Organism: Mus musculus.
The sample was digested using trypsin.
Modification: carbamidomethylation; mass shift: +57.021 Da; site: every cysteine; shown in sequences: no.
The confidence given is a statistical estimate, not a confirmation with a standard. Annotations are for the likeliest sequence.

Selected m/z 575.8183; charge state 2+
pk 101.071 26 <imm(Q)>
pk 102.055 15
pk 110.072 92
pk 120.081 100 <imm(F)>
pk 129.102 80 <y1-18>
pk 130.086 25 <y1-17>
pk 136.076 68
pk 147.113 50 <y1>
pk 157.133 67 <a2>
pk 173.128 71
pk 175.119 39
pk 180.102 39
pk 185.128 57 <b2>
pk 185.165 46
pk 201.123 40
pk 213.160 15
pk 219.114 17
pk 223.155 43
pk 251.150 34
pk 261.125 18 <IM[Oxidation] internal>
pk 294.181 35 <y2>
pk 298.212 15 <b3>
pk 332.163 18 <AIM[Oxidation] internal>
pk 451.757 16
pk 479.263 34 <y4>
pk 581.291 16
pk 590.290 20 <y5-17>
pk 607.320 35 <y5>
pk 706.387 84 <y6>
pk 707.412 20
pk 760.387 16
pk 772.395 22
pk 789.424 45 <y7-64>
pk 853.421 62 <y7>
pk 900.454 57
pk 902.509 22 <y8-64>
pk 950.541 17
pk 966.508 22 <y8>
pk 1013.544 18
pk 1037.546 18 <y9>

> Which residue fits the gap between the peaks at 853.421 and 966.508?
The gap amounts to 113.087; the matching residue is leucine or isoleucine (L/I) at residue mass 113.084.

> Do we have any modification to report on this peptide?
Yes, it bears oxidation on M4.

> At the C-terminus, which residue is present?
Lysine [K].

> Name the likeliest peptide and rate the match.
LAIM[Oxidation]VQGQFK (0.99)

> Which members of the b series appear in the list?
b2 and b3.

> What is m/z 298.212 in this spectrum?
The peak at m/z 298.212 comes from b3, that is, the first 3 residues (LAI), charge 1+.